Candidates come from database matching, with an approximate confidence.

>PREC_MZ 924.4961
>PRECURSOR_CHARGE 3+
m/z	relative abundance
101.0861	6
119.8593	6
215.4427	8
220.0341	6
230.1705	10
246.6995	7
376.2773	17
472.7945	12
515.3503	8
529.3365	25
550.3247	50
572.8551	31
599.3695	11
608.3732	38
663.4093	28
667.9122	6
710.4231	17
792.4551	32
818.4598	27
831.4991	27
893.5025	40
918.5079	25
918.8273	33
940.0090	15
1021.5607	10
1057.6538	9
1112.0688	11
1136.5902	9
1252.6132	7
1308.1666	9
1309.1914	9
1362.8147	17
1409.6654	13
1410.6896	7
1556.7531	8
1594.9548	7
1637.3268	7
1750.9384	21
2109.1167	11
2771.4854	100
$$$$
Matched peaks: 376.2773: y(1) +K[TMT6plex] | 550.3247: y(2) +C[Propionamide] | 663.4093: y(3) +I | 792.4551: y(4) +E | 893.5025: y(5) +T | 1021.5607: y(6) +Q | 1136.5902: y(7) +D | 1409.6654: y(10) +GTD | 1556.7531: y(11) +F | 831.4991: b(3) +[TMT6plex]-K[TMT6plex]ED | 472.7945: b(4)²⁺ +L | 1057.6538: b(5) +I | 529.3365: b(5)²⁺ | 572.8551: b(6)²⁺ +S | 608.3732: b(7)²⁺ +A | 1362.8147: b(8) +F | 710.4231: b(9)²⁺ +G | 818.4598: b(11)²⁺ +TD | 1750.9384: b(12) +D | 940.0090: b(13)²⁺ +Q | 2109.1167: b(15) +TE | 599.3695: b(7)-H2O²⁺ | 918.5079: precursor-H2O³⁺ | 918.8273: precursor-NH3³⁺ | 2771.4854: precursor | 230.1705: intact tag
Suggested sequence: [TMT6plex]-K[TMT6plex]EDLISAFGTDDQTEIC[Propionamide]K[TMT6plex]
P(correct): 99%
Competing matches: n/a
Formula: C112[13C]12H202N25[15N]3O40S
Calculated mass: 2770.4667 Da
Mass error: -0.1 ppm
Explained intensity: 86%
Protein match: Ribosome maturation protein SBDS (Sbds, P70122)
Neutral mass: 2770.466 Da

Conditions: Sampled organism(s): Mus musculus. Recorded for this sample: material: brain myelin; mixed conditions: wild type and FA2H knockout at 6, 13 and 17 months. The peptides come from proteins digested with trypsin. Acquired on LTQ Orbitrap Velos. Fragments with a clear isotope pattern were recalculated as singly charged ions.